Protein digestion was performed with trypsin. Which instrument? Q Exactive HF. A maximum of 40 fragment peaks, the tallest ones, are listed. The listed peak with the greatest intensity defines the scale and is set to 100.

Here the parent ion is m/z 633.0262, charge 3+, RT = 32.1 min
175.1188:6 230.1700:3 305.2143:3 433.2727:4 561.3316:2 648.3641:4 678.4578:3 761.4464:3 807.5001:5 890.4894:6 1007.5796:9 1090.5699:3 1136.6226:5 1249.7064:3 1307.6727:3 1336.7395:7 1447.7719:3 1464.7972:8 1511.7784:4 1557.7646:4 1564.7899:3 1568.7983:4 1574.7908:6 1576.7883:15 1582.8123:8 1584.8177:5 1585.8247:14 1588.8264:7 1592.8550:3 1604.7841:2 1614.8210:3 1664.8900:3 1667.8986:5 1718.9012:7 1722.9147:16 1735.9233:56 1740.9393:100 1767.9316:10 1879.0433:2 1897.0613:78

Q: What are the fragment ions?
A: y1+ +R at 175.12, y3+ +AK[TMTpro] at 678.46, y4+ +E at 807.50, y6+ +AE at 1007.58, y7+ +E at 1136.62, y8+ +L at 1249.71, y9+ +S at 1336.74, y10+ +Q at 1464.80, b1+ +[TMTpro]-Q at 433.27, b2+ +Q at 561.33, b3+ +S at 648.36, b4+ +L at 761.45, b5+ +E at 890.49, b7+ +AE at 1090.57, y10-NH3+ at 1447.77, precursor+ at 1897.06, intact tag at 305.21

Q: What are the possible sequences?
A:
  [TMTpro]-QQSLEAEEAK[TMTpro]R: 0.99

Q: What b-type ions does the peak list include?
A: b1, b2, b3, b4, b5 and b7.

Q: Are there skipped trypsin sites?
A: 1; cleavage was missed after K10.